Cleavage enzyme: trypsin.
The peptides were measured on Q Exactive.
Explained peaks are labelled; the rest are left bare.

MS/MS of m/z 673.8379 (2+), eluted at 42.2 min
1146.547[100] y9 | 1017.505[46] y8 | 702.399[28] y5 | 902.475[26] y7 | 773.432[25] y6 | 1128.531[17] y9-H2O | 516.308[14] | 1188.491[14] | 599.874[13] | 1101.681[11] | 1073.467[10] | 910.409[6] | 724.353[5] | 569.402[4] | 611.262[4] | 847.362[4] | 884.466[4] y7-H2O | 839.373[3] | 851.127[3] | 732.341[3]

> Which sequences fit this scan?
SIEDEAWDLLR (prob. 0.99)

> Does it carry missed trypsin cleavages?
Zero.